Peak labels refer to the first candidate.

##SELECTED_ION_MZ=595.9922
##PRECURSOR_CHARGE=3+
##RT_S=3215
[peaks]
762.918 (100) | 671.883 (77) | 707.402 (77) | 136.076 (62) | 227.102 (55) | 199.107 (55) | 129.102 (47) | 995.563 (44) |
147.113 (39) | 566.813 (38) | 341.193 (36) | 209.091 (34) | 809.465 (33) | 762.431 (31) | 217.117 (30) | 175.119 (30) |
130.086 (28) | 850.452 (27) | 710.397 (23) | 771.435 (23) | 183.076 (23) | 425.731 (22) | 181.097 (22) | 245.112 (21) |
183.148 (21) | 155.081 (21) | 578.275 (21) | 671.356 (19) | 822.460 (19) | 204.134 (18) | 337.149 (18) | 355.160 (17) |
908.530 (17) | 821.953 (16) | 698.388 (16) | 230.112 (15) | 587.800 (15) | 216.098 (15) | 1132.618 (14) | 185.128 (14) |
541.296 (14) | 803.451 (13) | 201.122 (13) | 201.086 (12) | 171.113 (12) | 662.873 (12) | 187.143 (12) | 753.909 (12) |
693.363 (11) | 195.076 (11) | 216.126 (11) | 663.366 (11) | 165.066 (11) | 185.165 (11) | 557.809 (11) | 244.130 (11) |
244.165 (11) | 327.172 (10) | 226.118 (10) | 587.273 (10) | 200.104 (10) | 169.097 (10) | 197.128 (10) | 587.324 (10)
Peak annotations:
ion	m/z
y1 +K	147.113
y2 +G	204.134
y3 +H	341.193
y6 +QQL	710.397
y7 +V	809.465
y8 +V	908.530
y9 +S	995.563
y10 +H	1132.618
y10^2	566.813
y12^2 +PL	671.883
y13^2 +A	707.402
y14^2 +Q	771.435
y15^2 +T	821.953
b2 +(ac)-TT	245.112
y1-H2O	129.102
y1-NH3	130.086
y6-NH3	693.363
y10-H2O^2	557.809
y12-H2O^2	662.873
y12-NH3^2	663.366
y14-H2O^2	762.431
y14-NH3^2	762.918
b2-H2O	227.102
b3-H2O	355.160
a2	217.117
int(AP)	169.097
int(QA)	200.104
int(TQ)	230.112
y15^2+i	822.460
Suggested sequence: (ac)-TTQAPLHSVVQQLHGK [probable]
Mods: acetylation on the N-terminus
Matched intensity: 58%
Bonds covered: 12 of 15
Source protein: Ribosomal protein S6 kinase alpha-1 (Rps6ka1, P18653)
Residues: 384-399
Precursor neutral mass: 1784.955 Da
Stretches of unproven order: P5-L6, Q11-L13

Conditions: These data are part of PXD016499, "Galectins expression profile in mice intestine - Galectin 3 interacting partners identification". Derived from Mus musculus. Peptides were generated by digestion with trypsin. Fragmentation was done with HCD.